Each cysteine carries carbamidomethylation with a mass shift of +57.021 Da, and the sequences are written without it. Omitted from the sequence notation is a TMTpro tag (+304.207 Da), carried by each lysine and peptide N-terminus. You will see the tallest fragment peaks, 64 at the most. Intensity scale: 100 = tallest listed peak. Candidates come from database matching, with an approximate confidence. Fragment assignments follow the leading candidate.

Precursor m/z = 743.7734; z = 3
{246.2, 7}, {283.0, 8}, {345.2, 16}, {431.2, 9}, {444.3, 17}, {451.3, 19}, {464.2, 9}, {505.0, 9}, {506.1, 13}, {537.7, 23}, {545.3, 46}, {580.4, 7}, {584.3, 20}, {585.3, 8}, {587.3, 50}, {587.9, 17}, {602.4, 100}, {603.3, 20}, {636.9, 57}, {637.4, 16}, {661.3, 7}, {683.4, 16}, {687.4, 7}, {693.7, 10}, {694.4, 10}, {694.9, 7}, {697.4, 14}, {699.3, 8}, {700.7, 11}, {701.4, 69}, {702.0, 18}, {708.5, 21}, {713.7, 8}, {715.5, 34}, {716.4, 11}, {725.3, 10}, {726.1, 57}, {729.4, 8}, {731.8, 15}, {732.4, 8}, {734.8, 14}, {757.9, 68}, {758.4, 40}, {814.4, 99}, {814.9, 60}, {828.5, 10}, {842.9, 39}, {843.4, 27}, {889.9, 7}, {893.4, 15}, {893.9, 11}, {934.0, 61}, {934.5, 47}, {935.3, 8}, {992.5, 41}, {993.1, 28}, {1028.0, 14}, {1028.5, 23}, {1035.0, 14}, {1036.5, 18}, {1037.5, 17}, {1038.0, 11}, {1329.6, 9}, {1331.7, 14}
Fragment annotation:
m/z 246.2: y2 +AR
m/z 345.2: y3 +V
m/z 444.3: y4 +V
m/z 545.3: y5 +T
m/z 602.4: y6 +G
m/z 715.5: y7 +I
m/z 828.5: y8 +L
m/z 699.3: y13++
m/z 636.9: b9++
m/z 701.4: b10++ +E
m/z 757.9: b11++ +L
m/z 814.9: b12++ +I
m/z 842.9: b13++ +G
m/z 893.4: b14++ +T
m/z 992.5: b16++ +VV
m/z 1028.5: b17++ +A
m/z 584.3: y6-H2O
m/z 697.4: y7-H2O
m/z 934.0: b15-H2O++
m/z 585.3: y6-H2O iso1
m/z 603.3: y6 iso1
m/z 716.4: y7 iso1
Peptide matches:
* TDPLTLEVVELIGTVVAR | firm, 99%
Modifications: only the fixed ones | Chemical formula: C94[13C]7H174N22[15N]2O31 | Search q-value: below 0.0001 | Species: Streptomyces formicae | Residues whose order the peaks leave open: T1-T5, L6-V9

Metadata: Derived from Streptomyces formicae. Sample details: material: whole-cell biomass; medium: SFM agar; time: 5 days growth. The digestion used trypsin. Spectra were acquired by CID fragmentation; the instrument was Orbitrap Eclipse. Fragment masses are of low resolution, good to about 0.5 m/z.